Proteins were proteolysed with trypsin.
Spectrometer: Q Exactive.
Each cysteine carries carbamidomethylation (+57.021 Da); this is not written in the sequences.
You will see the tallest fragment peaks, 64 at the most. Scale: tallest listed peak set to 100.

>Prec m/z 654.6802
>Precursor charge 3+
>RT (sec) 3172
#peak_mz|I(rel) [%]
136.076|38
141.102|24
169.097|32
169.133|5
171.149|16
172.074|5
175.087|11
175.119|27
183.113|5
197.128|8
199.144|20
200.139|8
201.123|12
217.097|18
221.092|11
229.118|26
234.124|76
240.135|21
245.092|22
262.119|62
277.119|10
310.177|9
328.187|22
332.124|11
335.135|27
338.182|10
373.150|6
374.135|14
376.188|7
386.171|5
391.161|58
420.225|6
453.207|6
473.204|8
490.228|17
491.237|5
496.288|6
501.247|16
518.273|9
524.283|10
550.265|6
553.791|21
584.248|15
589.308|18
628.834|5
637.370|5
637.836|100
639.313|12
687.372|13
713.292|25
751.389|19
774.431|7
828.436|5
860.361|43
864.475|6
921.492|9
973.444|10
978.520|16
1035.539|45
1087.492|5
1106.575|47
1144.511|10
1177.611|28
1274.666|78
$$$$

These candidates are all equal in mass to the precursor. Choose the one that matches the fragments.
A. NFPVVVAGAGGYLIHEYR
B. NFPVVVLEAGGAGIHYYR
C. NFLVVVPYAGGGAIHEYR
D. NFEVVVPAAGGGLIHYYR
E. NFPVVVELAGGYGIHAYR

NFEVVVPAAGGGLIHYYR, candidate D. How many b and y ions match? 3 for A, 5 for B, 3 for C, 18 for D and 5 for E.

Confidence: 99%
Fragment annotation: 175.12 is y1, 338.18 is y2, 501.25 is y3, 751.39 is y5, 864.48 is y6, 921.49 is y7, 978.52 is y8, 1035.54 is y9, 518.27 is y9^2, 1106.58 is y10, 553.79 is y10^2, 1177.61 is y11, 1274.67 is y12, 637.84 is y12^2, 687.37 is y13^2, 262.12 is b2, 391.16 is b3, 490.23 is b4, 245.09 is b2-NH3, 373.15 is b3-H2O, 374.14 is b3-NH3, 473.20 is b4-NH3, 234.12 is a2, 141.10 is int(PA-CO), 169.10 is int(PA), 169.13 is int(VP-CO), 171.15 is int(VV-CO), 197.13 is int(VP), 199.14 is int(VV), 201.12 is int(EV-CO), 229.12 is int(EV), 240.14 is int(PAA), 277.12 is int(FE), 310.18 is int(EVV-H2O), 328.19 is int(EVV), 376.19 is int(FEV), 136.08 is imm(Y)
Likely interfering peptide: YGNLFEMYDR, 2+, precursor 654.29. Ions: 221.09 is b2, 335.14 is b3, 453.21 is y3, 584.25 is y4, 713.29 is y5, 860.36 is y6, 973.44 is y7, 1087.49 is y8, 1144.51 is y9